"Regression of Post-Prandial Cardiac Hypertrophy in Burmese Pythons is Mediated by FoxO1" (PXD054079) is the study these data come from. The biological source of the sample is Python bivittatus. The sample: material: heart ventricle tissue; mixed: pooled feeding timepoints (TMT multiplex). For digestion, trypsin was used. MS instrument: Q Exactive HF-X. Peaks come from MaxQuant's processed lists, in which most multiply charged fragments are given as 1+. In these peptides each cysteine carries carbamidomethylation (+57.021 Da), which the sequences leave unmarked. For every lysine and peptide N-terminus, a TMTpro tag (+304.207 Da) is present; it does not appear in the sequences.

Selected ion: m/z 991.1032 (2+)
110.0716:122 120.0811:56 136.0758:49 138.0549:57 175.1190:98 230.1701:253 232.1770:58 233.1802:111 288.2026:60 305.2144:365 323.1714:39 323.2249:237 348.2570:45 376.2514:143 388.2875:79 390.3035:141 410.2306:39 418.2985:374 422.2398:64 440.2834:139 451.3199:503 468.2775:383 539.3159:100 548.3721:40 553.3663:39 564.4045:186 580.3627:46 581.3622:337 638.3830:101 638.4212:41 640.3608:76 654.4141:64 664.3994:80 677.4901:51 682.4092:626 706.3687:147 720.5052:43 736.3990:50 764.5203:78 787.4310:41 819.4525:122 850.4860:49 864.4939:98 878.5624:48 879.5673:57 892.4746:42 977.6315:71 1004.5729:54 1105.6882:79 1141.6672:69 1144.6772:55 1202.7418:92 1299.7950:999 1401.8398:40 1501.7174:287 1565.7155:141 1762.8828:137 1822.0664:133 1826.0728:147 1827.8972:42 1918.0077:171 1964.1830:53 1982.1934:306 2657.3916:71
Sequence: YLTPPQVNSILK 99%
Modifications: only the fixed ones; Formula: C80[13C]14H155N17[15N]4O24; Share of listed intensity explained: 49%; Source protein: [Pyruvate dehydrogenase [acetyl-transferring]]-phosphatase 1, mitochondrial (PDP1, A0A9F2WHJ4); Taxon: Python bivittatus; Specificity: one end was not made by the enzyme; Order taken from the database: none
Marked peaks: imm(Y) at 136.0758, intact tag at 305.2144, int. PPQ at 323.1714, int. PPQV at 422.2398, a1 at 440.2834, y1 at 451.3199, b1 at 468.2775, a2 at 553.3663, y2 at 564.4045, b2 at 581.3622, a3 at 654.4141, b3-H2O at 664.3994, y3 at 677.4901, b3 at 682.4092, y4 at 764.5203, y5 at 878.5624, y6 at 977.6315, b6 at 1004.5729, y7 at 1105.6882, y8 at 1202.7418, y9 at 1299.7950